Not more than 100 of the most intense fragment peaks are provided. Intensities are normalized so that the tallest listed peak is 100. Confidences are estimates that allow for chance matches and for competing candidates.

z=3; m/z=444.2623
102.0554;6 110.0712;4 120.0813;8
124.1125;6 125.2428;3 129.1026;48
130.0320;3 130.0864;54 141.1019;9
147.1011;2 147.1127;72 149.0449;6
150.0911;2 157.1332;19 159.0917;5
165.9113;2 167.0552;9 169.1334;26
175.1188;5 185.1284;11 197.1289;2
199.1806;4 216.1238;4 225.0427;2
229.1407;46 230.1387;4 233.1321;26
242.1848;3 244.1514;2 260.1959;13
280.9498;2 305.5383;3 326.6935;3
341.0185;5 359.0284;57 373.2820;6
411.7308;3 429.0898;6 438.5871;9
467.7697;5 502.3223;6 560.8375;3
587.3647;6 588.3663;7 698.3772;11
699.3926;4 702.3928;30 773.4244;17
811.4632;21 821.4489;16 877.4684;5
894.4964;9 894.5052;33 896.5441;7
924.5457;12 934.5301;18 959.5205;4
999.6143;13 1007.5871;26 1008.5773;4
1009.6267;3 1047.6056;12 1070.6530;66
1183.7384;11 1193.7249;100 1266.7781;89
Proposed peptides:
* M[Oxidation]LALRDIELLK 0.99
Modifications: oxidation on M1 | Calculated mass: 1329.7690 Da | Precursor mass error: -3.0 ppm | Bond coverage: 7 of 10 | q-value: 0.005 | Protein match: Vitellogenin 3, phosvitinless isoform X1 (vtg3, A0AC58GPD5) | Location: 268-278 | Measured neutral mass: 1329.765 Da | Residues whose order the peaks leave open: L4-I7
Ion assignments: 147.1127 [y1+], 1070.6530 [y9+], 130.0864 [y1-NH3+], 129.1026 [y1-H2O+], 894.5052 [b8-CH4SO+], 1007.5871 [b9-CH4SO+], 233.1321 [a2+], 260.1959 [y2+], 999.6143 [y8+], 1183.7384 [y10+], 438.5871 [p-NH3+++], 502.3223 [y4+], 102.0554 [imm. E], 373.2820 [y3+], 242.1848 [y2-H2O+], 197.1289 [b2-CH4SO+]

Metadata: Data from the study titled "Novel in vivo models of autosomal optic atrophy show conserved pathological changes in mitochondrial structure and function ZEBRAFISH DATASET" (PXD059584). Derived from Danio rerio. The digestion used trypsin. Measured on Q Exactive. Multiply charged fragments may be listed at their singly charged m/z, since the data were charge-deconvoluted.